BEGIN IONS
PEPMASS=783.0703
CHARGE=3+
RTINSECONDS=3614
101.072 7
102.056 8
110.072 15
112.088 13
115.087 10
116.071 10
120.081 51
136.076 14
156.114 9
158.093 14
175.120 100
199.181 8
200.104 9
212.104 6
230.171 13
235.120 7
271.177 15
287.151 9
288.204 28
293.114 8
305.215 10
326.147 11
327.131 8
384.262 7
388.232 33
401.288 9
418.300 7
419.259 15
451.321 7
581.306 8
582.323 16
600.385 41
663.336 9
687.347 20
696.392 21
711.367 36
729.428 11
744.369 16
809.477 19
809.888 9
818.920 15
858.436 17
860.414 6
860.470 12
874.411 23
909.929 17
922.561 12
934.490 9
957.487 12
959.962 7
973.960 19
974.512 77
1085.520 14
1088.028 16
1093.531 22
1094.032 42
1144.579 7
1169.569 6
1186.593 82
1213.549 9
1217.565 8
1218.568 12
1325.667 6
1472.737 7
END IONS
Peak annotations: y1 +R at 175.120, y2 +I at 288.204, y3 +L at 401.288, y5 +AQ at 600.385, y6 +E at 729.428, y7 +M at 860.470, y8 +N at 974.512, y10 +PD at 1186.593, y13²⁺ +FFR at 818.920, b1 +[+304.2071]-N at 419.259, b2 +Y at 582.323, b3 +E at 711.367, b4 +F at 858.436, b6²⁺ +FR at 581.306, b8²⁺ +PD at 687.347, b9²⁺ +N at 744.369, b10²⁺ +M at 809.888, b11²⁺ +E at 874.411, b12²⁺ +A at 909.929, b13²⁺ +Q at 973.960, y1-NH3 at 158.093, y2-NH3 at 271.177, y3-NH3 at 384.262, y8-NH3 at 957.487, y10-NH3 at 1169.569, y11-NH3 at 1325.667, y11-NH3²⁺ at 663.336, y12-NH3 at 1472.737, b6-NH3 at 1144.579, internal AQ at 200.104, internal YE at 293.114, internal PDN at 327.131, Imm-Q at 101.072, Imm-E at 102.056, Imm-R-NH3 at 112.088, Imm-F at 120.081, Imm-Y at 136.076, tag ion at 305.215
Peptide matches: {"[+304.2071]-NYEFFRPDNMEAQLIR": "99%"}
Elemental formula: C99[13C]7H160N26[15N]2O30S
Matched intensity: 70%
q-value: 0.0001
From protein: 6-phosphofructo-2-kinase/fructose-2,6-bisphosphatase 1 (Pfkfb1, P70266)
Species: Mus musculus

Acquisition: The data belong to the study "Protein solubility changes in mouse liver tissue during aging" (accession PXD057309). Origin (species): Mus musculus. Liver fractions run on short gels, in-gel trypsin digestion, TMT 18-plex labelling, pooled, basic pH reverse-phase offline fractionation, nano C18 acidic LC-MS/MS (90 min) in data-dependent HCD mode. Conditions of this sample: run type: fraction series; material: liver; fraction: 48. Digested with trypsin. The mass spectrometer used was Orbitrap Exploris 480, with HCD as the fragmentation method.